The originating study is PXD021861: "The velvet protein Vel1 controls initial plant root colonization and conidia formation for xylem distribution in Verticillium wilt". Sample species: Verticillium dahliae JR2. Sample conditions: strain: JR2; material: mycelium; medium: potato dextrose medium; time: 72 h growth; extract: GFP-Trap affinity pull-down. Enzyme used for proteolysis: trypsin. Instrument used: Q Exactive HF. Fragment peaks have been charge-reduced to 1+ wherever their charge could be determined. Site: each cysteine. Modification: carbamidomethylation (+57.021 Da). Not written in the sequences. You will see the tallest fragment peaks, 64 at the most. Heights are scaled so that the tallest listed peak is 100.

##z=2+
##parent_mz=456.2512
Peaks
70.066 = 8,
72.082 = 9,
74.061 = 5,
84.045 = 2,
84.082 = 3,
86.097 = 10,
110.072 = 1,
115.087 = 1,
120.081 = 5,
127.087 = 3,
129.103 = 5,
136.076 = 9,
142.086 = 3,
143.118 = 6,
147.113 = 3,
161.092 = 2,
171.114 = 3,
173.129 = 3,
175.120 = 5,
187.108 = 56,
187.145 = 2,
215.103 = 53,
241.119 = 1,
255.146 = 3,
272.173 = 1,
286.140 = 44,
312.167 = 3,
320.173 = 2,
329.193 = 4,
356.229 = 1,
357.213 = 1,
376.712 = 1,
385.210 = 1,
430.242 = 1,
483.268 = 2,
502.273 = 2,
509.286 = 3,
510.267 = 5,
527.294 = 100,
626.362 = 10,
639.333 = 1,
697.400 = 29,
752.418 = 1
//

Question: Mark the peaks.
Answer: 527.294 y(5) | 187.108 a(2) | 215.103 b(2) | 286.140 b(3) | 697.400 y(7) | 626.362 y(6) | 72.082 imm. V | 70.066 imm. P | 143.118 int. VA-CO | 510.267 y(5)-NH3 | 74.061 imm. T | 175.120 y(1) | 329.193 y(3) | 509.286 y(5)-H2O | 312.167 y(3)-NH3 | 171.114 int. VA | 255.146 y(2)-NH3 | 357.213 a(4) | 385.210 b(4) | 272.173 y(2) | 430.242 y(4)

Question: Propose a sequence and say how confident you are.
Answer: DVAVPTGPR, confident, 99%

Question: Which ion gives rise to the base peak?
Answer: The ion y(5) gives the peak at m/z 527.294; it corresponds to the last 5 residues (PTGPR), charge 1+.

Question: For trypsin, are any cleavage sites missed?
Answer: None present.

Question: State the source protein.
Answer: Fatty acid synthase subunit alpha (BJF96_g3445, A0AA45ANV7), residues 487 to 495; it is shared, with other genes numbering 1.

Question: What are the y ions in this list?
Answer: y1, y2, y3, y4, y5, y6 and y7.